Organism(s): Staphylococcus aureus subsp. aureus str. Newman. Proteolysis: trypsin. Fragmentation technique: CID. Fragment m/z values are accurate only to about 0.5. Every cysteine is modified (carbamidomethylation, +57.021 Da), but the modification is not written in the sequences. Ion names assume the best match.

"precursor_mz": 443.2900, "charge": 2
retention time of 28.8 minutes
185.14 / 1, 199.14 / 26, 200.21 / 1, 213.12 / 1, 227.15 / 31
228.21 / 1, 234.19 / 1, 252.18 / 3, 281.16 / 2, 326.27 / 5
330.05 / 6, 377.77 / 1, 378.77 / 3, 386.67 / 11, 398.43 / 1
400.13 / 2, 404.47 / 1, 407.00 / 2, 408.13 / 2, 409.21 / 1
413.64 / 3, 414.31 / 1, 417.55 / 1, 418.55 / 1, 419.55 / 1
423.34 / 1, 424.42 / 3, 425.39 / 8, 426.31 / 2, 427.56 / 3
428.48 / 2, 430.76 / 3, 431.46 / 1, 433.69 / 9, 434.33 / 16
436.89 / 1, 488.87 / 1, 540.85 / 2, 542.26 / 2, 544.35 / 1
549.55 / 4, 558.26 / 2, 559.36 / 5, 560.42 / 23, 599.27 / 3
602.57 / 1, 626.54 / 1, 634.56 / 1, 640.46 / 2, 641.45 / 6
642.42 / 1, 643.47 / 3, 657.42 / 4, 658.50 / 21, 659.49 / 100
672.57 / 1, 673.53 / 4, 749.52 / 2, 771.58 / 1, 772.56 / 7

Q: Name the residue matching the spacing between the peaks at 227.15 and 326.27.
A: Gap 99.12: valine (V), residue mass 99.07.

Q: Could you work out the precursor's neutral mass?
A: The calculation (m/z − 1.00728) × 2 returns 884.565 Da.

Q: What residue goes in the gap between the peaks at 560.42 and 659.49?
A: The gap is 99.07, which matches valine (V), residue mass 99.07.

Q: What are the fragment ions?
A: y2 (252.18) | y5 (560.42) | y6 (659.49) | y7 (772.56) | y7^2 (386.67) | b2 (227.15) | b3 (326.27) | y6-18 (641.45) | a2 (199.14) | parent-18^2 (434.33)

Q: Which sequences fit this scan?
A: ILVDGK[Label:13C(6)15N(2)]PK[Label:13C(6)15N(2)]
Probability: 95%
Could also be: none

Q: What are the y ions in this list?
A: y2, y5, y6 and y7.

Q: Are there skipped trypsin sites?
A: It has none.

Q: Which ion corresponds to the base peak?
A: m/z 659.49: y6, the last 6 residues (VDGKPK), charge 1+.

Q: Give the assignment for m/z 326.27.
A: What appears at m/z 326.27 is b3, namely the first 3 residues (ILV), charge 1+.